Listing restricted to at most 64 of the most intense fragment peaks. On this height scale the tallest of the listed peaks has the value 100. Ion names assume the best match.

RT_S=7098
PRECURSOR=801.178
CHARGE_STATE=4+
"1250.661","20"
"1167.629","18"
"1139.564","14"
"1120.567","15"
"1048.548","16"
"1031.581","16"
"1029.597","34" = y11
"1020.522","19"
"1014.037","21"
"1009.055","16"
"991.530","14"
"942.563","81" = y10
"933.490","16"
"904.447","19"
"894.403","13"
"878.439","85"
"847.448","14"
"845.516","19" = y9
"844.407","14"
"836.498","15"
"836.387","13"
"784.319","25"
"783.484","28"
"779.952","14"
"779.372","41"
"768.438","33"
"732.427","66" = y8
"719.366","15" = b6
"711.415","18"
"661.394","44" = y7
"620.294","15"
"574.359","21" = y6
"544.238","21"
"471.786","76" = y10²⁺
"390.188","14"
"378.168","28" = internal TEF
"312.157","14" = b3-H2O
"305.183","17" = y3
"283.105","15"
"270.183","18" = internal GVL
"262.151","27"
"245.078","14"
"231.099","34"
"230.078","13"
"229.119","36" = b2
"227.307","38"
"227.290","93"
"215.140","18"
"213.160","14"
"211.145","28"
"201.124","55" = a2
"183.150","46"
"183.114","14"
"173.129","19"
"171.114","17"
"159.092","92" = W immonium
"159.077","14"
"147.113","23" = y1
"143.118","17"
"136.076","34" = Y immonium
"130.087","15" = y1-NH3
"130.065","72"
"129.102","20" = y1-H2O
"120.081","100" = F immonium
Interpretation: VETEFLPLYTNHGIGLTTWSPLASGVLTGK
Estimated confidence: 90%
Runners-up: n/a
Mods: none; Elemental formula: C148H229N35O44; Theoretical neutral mass: 3200.6758 Da; Explained intensity: 43%; Cleavages seen: 10 of 29; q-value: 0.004; Protein match: Probable voltage-gated potassium channel subunit beta (KAB1, O23016); Protein positions: 189-218; Precursor neutral mass: 3200.683 Da; Stretches of unproven order: V1-E2, T3-L6, P7-W19, G25-L27, T28-G29

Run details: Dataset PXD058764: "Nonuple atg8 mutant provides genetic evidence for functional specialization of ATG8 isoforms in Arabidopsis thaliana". Sampled organism(s): Arabidopsis thaliana. Experimental condition: strain: Col-0; material: seedlings, 7-day-old; extract: streptavidin pull-down of biotinylated proteins, on-bead trypsin digest. Digestion of the proteins employed trypsin. Recorded with HCD fragmentation (instrument: Orbitrap Exploris 480).